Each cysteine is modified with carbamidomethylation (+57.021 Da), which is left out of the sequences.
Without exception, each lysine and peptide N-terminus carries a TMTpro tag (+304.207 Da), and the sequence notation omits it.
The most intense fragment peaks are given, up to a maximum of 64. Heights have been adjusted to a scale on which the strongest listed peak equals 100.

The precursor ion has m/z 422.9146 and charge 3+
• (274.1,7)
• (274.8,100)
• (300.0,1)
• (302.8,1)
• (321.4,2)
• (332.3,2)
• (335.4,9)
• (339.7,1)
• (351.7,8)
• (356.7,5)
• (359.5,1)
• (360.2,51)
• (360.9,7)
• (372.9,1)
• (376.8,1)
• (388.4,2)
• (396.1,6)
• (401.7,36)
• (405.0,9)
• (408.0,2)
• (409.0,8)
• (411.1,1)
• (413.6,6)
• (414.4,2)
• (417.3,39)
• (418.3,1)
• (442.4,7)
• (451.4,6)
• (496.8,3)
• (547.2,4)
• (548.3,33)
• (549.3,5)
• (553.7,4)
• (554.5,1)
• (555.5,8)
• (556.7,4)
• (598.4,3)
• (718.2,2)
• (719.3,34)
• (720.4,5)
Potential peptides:
  EGGGNPK	high
Modifications: only the fixed ones; Molecular formula: C42[13C]14H93N11[15N]4O17; Theoretical neutral mass: 1265.7225 Da; Precursor mass error: -0.4 ppm; Share of listed intensity explained: 54%; Cleavages seen: 1 of 6; Protein's organism: Homo sapiens
Matched peaks: 274.8 (y2(2+) or b3(2+)) | 360.2 (y4(2+) or b5(2+)) | 409.0 (b6(2+)) | 451.4 (y1) | 548.3 (y2 or b3) | 719.3 (b5 or y4)

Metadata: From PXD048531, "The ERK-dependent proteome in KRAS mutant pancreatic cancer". The sample is from Homo sapiens. Urea lysis, reduction/alkylation, LysC/trypsin digestion, TMTpro 16-plex labelling, high-pH RP fractionation (24 proteome fractions; Fe-NTA then TiO2 phosphoenrichment), nanoLC C18 120 min on Orbitrap Fusion Lumos, SPS-MS3 for proteome, HCD MS2 for phosphoproteome. The sample: material: cultured cells; health: pancreatic ductal adenocarcinoma (KRAS mutant); extract: total peptides (global proteome); multiplexed conditions: SCH772984 1 uM vs vehicle (DMSO), 1 h and 24 h; fraction: 16. Proteolytic enzyme: trypsin. Acquisition details: instrument Orbitrap Fusion Lumos, fragmentation CID. Fragment tolerance: 0.5 m/z.